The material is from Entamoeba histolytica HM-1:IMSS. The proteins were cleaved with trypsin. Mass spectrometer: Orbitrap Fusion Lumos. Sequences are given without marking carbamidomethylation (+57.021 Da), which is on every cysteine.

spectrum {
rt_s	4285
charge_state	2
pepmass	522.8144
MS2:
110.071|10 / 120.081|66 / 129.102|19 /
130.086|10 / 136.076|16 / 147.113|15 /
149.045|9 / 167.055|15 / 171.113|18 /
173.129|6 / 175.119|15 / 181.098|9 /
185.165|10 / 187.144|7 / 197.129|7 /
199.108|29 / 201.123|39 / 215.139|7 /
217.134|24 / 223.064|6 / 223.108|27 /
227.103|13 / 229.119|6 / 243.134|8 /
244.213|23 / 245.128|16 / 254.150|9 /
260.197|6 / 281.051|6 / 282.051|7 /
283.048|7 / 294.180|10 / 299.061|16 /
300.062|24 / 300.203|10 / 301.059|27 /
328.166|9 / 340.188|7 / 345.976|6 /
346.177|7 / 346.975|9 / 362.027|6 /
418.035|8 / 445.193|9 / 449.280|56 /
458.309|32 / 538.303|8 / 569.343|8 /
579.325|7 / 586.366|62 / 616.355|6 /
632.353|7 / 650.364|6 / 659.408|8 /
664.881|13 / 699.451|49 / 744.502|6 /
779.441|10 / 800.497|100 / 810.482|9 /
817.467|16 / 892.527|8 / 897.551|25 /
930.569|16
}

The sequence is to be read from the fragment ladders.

With m/z 522.8144 and charge 2+, the precursor has a neutral mass of 1043.614 Da.

In the y series, reading runs from the C-terminus and begins at water plus a proton (19.018):
y1 175.119: +156.101 = R
y? 458.309: +283.190 = an unresolved gap
y? 586.366: +128.057 = Q
y? 699.451: +113.085 = L/I
y? 800.497: +101.046 = T
y? 897.551: +97.054 = P
Spacing between the final y ion and MH+: 147.07 = F

Stepping through the b ions from the N-terminus, beginning from a proton (1.007):
b2 245.128: +244.121 = a gap, perhaps F + P, or L/I + M
b3 346.177: +101.049 = T

Combined: FPTLQ(283.190 Da)R. These steps give only the mass of each gap. L is written for L/I.

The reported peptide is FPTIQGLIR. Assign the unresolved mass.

GLI weighs 283.190, for the gap of 283.190.
Whole peptide: calculated 1043.613 Da, measured 1043.614.

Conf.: 0.99
Ion assignments: 120.08 -> imm. F; 171.11 -> int. GL; 175.12 -> y1; 181.10 -> int. PT-18; 187.14 -> int. TI-28; 197.13 -> int. TI-18; 199.11 -> int. PT; 215.14 -> int. TI; 217.13 -> a2; 245.13 -> b2; 328.17 -> b3-18; 346.18 -> b3; 449.28 -> y8(2+); 458.31 -> y4; 569.34 -> y5-17; 586.37 -> y5; 699.45 -> y6; 800.50 -> y7; 897.55 -> y8